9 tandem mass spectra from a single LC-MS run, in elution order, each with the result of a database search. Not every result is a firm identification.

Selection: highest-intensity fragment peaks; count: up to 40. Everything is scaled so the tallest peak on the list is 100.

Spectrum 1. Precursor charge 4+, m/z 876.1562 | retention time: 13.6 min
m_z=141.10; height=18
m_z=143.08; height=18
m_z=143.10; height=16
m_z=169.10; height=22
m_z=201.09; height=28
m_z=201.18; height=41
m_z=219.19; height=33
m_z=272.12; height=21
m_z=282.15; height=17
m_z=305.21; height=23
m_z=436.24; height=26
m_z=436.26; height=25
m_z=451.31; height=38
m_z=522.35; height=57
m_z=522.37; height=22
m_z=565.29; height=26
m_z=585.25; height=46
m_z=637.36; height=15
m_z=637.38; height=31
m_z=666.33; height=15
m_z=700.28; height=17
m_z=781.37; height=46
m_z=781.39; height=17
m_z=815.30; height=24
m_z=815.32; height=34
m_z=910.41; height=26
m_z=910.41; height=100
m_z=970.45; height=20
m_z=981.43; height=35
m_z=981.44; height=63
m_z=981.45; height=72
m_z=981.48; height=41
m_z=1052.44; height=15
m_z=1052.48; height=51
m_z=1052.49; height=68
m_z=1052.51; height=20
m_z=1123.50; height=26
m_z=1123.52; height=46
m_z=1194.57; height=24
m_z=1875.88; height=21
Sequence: (+304.21)-METDEAAAAEAPAPPSSTDN(+0.98)DVNM(+15.99)QDAK(+304.21) - low; or (+304.21)-METDEAAAAEAPAPPSSTDNDVN(+0.98)M(+15.99)QDAK(+304.21) - very low; or (+304.21)-METDEAAAAEAPAPPSSTDNDVNM(+15.99)Q(+0.98)DAK(+304.21) - very low; or (+304.21)-METDEAAAAEAPAPPSSTDNDVNM(+15.99)QDAK(+304.21) via the M+1 peak - very low
A deamidated peptide is hard to tell from a heavier isotope of the unmodified one.
Labelled peaks for the leading candidate: b5 (910.41) | b6 (981.45) | b7 (1052.49) | y2 (522.35) | b8 (1123.52) | b4 (781.37) | int PPSSTD (585.25) | y1 (451.31) | y3 (637.38) | int EA (201.09) | b2 (565.29) | b1 (436.26) | b9 (1194.57) | int AP (169.10) | int EAA (272.12) | y15-CH4SO (1875.88) | y15++ (970.45) | int AP-CO (141.10) | int AA (143.08) | int PPS (282.15)

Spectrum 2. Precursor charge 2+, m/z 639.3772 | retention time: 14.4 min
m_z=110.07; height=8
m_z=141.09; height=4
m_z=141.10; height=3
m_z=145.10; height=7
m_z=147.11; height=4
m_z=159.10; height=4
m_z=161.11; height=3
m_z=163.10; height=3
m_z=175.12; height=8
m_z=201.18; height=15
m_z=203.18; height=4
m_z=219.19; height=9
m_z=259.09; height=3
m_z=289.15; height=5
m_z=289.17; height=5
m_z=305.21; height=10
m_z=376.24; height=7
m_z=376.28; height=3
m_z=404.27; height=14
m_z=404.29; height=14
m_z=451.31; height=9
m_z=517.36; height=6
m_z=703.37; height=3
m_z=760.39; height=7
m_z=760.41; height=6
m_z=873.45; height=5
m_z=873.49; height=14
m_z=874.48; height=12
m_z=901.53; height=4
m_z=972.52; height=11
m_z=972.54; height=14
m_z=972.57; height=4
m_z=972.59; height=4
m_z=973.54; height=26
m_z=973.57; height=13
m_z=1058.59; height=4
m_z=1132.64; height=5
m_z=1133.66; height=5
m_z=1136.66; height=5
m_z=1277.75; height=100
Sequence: (+304.21)-VITIAGENR via the M+1 peak - low
Labelled peaks: b1 (404.27) | intact tag (305.21) | y1 (175.12) | y7 (760.39) | b2 (517.36) | y2 (289.15) | a1 (376.28)

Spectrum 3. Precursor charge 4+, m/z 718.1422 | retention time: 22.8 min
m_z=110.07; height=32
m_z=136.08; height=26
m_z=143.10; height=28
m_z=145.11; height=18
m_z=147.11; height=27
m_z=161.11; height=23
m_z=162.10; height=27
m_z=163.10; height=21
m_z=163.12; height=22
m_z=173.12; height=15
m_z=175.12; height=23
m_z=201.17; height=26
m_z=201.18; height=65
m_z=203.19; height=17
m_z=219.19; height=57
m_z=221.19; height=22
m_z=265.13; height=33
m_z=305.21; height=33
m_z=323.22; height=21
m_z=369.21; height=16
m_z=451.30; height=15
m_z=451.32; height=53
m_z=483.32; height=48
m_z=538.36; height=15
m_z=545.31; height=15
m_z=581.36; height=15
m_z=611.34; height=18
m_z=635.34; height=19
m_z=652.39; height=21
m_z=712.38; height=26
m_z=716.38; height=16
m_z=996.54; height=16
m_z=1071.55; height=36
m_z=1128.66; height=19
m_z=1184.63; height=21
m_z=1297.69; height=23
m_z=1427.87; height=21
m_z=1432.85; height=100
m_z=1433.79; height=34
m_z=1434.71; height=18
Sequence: (+304.21)-K(+304.21)LFTTIDENSDGNLTHGELR via the M+1 peak - low
Labelled peaks: imm. H (110.07) | y6 (712.38) | y1 (175.12) | b7 (1427.87) | y5 (611.34)

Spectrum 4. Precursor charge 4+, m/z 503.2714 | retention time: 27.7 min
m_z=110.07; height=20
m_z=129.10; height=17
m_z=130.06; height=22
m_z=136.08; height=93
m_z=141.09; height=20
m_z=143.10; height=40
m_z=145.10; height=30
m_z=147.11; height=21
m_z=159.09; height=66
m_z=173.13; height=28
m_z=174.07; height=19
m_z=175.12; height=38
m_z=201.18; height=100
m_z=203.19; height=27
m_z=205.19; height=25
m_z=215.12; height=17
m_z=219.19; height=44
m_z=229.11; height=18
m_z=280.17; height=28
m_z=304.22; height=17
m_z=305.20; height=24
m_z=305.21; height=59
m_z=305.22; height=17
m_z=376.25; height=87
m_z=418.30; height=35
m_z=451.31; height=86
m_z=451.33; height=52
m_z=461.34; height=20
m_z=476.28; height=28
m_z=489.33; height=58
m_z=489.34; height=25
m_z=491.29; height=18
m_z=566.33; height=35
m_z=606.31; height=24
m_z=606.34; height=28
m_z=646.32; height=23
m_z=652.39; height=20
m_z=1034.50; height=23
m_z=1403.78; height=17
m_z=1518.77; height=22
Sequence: (+304.21)-WN(+0.98)ITRPQGFEAVMR - very low; or (+304.21)-WNITRPQGFEAVMR via the M+1 peak - very low
A deamidated peptide is hard to tell from a heavier isotope of the unmodified one.
Labelled peaks for the leading candidate: imm. W (159.09) | intact tag (305.21) | y1 (175.12) | b2 (606.31) | y11++ (646.32) | y9 (1034.50) | b1 (491.29)

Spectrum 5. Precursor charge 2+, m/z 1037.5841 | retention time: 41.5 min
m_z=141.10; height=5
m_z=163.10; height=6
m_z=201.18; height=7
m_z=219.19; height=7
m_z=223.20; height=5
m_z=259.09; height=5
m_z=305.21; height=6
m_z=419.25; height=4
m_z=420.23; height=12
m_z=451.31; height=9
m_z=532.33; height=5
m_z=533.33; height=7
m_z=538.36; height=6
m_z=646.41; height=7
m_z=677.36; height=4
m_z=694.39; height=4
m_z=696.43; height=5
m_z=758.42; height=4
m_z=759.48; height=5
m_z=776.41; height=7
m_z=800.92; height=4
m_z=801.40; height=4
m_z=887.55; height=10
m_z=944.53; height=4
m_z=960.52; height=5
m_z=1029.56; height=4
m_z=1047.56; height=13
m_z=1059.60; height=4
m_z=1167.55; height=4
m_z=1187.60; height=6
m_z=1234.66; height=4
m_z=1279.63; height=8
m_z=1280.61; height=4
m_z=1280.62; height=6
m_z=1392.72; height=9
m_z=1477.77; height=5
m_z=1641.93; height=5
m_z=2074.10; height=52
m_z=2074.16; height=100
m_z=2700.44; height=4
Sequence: (+304.21)-N(+0.98)LILQGDATFSASK(+304.21) - low
Labelled peaks: precursor (2074.16) | b5 (887.55) | b2 (533.33) | b3 (646.41) | y2 (538.36) | y9 (1187.60) | b4 (759.48) | b7 (1059.60) | y6 (944.53)

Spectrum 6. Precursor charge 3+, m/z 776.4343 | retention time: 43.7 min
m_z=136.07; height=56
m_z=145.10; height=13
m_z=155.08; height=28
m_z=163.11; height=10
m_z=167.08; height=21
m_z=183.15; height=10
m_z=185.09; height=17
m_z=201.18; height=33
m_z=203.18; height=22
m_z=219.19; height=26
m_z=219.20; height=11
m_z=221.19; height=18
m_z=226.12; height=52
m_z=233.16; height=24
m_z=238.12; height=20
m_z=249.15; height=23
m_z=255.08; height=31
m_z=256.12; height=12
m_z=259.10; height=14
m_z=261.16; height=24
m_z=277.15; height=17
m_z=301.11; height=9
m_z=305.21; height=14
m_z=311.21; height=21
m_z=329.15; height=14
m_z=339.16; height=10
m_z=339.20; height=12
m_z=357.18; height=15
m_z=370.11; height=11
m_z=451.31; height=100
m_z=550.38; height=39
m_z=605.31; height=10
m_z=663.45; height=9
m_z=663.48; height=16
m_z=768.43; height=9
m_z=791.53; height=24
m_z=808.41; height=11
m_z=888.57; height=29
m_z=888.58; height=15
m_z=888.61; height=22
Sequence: IFFANDVYLPSATPGALVK(+304.21) - medium
Labelled peaks: y1 (451.31) | imm. Y (136.07) | b2 (261.16) | y5 (791.53) | a2 (233.16) | y3 (663.48) | y6 (888.58) | int PSAT (357.18) | int NDV (329.15)

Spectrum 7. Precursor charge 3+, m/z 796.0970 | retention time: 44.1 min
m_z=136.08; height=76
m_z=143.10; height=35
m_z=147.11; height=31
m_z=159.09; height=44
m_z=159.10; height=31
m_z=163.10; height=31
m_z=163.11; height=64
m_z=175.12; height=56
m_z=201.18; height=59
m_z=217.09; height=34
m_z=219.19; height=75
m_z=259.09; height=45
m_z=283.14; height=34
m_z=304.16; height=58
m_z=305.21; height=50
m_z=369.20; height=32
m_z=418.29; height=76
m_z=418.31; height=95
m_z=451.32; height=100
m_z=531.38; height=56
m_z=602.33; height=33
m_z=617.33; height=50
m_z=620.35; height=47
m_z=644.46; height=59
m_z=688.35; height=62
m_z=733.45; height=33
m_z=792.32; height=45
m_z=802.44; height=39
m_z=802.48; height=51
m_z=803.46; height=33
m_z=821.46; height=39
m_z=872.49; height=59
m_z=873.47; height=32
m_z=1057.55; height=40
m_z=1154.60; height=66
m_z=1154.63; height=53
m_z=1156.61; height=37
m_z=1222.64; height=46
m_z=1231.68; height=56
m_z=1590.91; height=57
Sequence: (+304.21)-IILATDGDQPGQALAEELAR via the M+1 peak - fairly high
Labelled peaks: b1 (418.29) | y11 (1154.60) | y6 (688.35) | y8 (872.49) | b3 (644.46) | y1 (175.12) | b2 (531.38) | b9 (1231.68) | y5 (617.33) | y10 (1057.55) | int QPG (283.14)

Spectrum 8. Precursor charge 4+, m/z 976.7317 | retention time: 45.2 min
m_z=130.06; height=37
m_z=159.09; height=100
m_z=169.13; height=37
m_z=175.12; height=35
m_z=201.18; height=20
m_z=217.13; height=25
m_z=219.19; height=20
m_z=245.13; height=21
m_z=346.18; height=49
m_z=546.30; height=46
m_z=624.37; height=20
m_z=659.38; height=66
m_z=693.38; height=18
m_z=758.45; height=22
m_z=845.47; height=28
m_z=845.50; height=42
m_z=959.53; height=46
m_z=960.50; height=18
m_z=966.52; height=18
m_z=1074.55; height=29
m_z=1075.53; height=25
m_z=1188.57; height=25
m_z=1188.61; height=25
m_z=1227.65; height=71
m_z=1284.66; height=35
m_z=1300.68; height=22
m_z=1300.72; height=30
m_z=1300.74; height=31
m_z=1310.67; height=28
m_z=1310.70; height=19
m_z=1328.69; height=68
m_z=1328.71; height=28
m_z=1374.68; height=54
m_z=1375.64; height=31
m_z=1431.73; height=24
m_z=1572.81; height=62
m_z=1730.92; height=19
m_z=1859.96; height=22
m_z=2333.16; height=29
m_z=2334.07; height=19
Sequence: (+304.21)-YRPSSAFNTPFWTTNSGNPVWNN(+0.98)NSVLTVGNR via the M+1 peak - low; or (+304.21)-YRPSSAFNTPFWTTNSGN(+0.98)PVWNN(+0.98)NSVLTVGNR - very low; or (+304.21)-YRPSSAFNTPFWTTN(+0.98)SGNPVWNN(+0.98)NSVLTVGNR - very low
Labelled peaks for the leading candidate: imm. W (159.09) | b8 (1227.65) | b9 (1328.69) | y6 (659.38) | b11 (1572.81) | y12 (1374.68) | y3 (346.18) | y5 (546.30) | y9 (959.53) | y8 (845.50) | y1 (175.12) | b18 (2333.16) | y10 (1074.55) | b9-H2O (1310.67) | y11 (1188.61) | int PF-CO (217.13) | y7 (758.45) | b13 (1859.96) | int PF (245.13) | b2 (624.37) | b6 (966.52)

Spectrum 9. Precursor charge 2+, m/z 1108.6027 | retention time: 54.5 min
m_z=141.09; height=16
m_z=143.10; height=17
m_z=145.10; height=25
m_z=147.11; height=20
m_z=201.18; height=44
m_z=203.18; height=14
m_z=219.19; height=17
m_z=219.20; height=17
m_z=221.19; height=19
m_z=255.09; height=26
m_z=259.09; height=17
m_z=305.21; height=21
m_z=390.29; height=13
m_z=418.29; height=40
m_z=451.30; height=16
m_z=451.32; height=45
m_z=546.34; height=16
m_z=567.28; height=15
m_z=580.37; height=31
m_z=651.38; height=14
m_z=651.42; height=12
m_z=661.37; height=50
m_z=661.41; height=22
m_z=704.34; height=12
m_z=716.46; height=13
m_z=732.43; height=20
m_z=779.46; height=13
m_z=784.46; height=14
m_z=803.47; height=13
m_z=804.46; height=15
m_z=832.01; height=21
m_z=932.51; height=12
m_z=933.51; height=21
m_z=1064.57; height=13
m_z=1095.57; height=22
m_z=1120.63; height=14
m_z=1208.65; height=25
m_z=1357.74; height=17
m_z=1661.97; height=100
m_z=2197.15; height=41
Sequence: (+304.21)-LQDAAEYIENLAEK(+304.21) via the M+1 peak - fairly high
Labelled peaks: b3 (661.37) | y1 (451.32) | y2 (580.37) | b8 (1208.65) | b7 (1095.57) | b6 isotope (933.51) | b4 (732.43) | y7 (1120.63) | a1 (390.29) | b6 (932.51)

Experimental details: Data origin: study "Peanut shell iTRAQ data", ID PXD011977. This one is from Arachis hypogaea. Experimental condition: run type: fraction series; material: shell; extract: high-pH reversed-phase peptide fraction; itraq channels: mixed treatment conditions. Digestion was done with trypsin. What were the spectra measured on? TripleTOF 5600.